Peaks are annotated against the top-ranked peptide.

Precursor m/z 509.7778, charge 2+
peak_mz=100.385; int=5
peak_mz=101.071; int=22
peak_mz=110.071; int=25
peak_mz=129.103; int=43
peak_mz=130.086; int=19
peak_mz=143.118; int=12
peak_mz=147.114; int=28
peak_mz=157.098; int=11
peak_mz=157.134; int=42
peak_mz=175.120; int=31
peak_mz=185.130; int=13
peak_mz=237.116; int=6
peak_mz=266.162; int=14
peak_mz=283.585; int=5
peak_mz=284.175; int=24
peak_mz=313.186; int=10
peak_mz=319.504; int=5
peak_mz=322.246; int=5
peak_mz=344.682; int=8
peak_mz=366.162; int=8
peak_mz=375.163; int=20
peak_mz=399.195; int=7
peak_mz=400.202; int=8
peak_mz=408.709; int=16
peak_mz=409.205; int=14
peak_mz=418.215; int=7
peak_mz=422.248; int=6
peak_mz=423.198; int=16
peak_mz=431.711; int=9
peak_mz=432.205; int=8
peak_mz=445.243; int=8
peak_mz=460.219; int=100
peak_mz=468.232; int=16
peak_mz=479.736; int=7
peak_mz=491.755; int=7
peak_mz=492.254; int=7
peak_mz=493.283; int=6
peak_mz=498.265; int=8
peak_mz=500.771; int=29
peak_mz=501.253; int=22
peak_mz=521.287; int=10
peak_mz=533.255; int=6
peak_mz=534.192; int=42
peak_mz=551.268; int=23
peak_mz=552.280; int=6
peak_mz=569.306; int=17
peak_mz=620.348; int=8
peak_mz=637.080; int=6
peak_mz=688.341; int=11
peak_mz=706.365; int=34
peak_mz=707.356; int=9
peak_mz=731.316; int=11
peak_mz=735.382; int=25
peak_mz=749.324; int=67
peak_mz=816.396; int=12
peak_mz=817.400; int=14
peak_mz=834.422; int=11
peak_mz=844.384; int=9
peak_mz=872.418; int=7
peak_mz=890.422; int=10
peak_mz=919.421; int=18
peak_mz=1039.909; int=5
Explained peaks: y(1)-H2O at 129.10, a(2) at 157.13, y(6) at 706.37, prec-H2O^2 at 500.77, y(1) at 147.11, imm(H) at 110.07, b(7) at 735.38, y(2) at 284.18, imm(Q) at 101.07, prec-NH3^2 at 501.25, y(1)-NH3 at 130.09, y(5) at 569.31, internal HAVD at 423.20, y(7)-H2O^2 at 408.71, y(2)-H2O at 266.16, y(7)-NH3 at 817.40, y(7)-NH3^2 at 409.21, b(2) at 185.13, y(7)-H2O at 816.40, y(6)-H2O at 688.34, y(7) at 834.42, b(5) at 521.29, b(3) at 313.19, y(6)-H2O^2 at 344.68, y(4) at 498.27, b(6) at 620.35, y(3) at 399.20, y(5)-NH3 at 552.28
Shortlist:
1. AIQHAVDHK - high, 99%
Monoisotopic mass: 1017.5356 Da | Explained intensity: 50% | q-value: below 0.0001 | Protein match: isocitrate dehydrogenase (NADP(+)) (C3Y92_12950, A0A4P6HM41)

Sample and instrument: The protease used was trypsin. MS instrument: Orbitrap Exploris 480 | fragmentation: HCD.